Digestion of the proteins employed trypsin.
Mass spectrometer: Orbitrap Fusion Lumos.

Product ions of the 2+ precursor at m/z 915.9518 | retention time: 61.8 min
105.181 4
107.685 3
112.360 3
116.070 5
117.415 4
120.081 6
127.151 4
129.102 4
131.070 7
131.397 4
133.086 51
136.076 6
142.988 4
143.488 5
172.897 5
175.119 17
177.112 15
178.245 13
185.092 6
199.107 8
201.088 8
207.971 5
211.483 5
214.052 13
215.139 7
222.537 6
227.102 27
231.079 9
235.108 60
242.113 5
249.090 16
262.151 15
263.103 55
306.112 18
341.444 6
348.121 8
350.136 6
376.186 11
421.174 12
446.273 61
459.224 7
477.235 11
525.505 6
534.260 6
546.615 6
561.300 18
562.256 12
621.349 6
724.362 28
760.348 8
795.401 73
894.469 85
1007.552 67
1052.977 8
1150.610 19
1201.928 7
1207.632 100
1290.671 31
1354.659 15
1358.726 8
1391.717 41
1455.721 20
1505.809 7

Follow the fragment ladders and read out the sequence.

The 2+ precursor at m/z 915.9518 corresponds to a neutral mass of 1829.889 Da.

y series, C-terminal residue first, counted from water plus a proton (19.018):
y1 175.119: +156.101 = R
y2 262.151: +87.032 = S
y4 446.273: +184.122 = a gap that could be A + L/I
y5 561.300: +115.027 = D
y6 724.362: +163.062 = Y
y7 795.401: +71.039 = A
y8 894.469: +99.068 = V
y9 1007.552: +113.083 = L/I
y10 1150.610: +143.058 = E(+14.02)
y11 1207.632: +57.022 = G
y12 1354.659: +147.027 = M(+15.99)
y13 1455.721: +101.062 = T
How far from the last y ion to MH+? 375.18 = a gap, not read here

b series (read from the N-terminus; start 1.007, a proton):
b2 263.103: +262.096 = a gap that could be D + F, or M + M
b3 376.186: +113.083 = L/I
b4 477.235: +101.049 = T

Combined: (262.096 Da)LTM[Oxidation]GE[Methyl]LVAYD(184.122 Da)SR. These steps give only the mass of each gap. Each L may be isoleucine.

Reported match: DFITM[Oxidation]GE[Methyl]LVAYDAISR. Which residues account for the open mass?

DF accounts for the 262.096 gap (calc. 262.095).
AI accounts for the 184.122 gap (calc. 184.121).
Calculated mass 1829.887 Da; observed 1829.889 Da.

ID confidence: 0.90
Peak assignments:
immonium F 120.081
immonium Y 136.076
y1 175.119
int GE[Methyl] 201.088
int IT 215.139
int TM[Oxidation]-H2O 231.079
a2 235.108
int TM[Oxidation] 249.090
y2 262.151
b2 263.103
int TM[Oxidation]G 306.112
int M[Oxidation]GE[Methyl] 348.121
int AYD 350.136
b3 376.186
int AYDA 421.174
y4 446.273
b4-H2O 459.224
b4 477.235
y5 561.300
y6 724.362
b7-CH4SO 760.348
y7 795.401
y8 894.469
y9 1007.552
y10 1150.610
y11 1207.632
y12-CH4SO 1290.671
y12 1354.659
y13-CH4SO 1391.717
y13 1455.721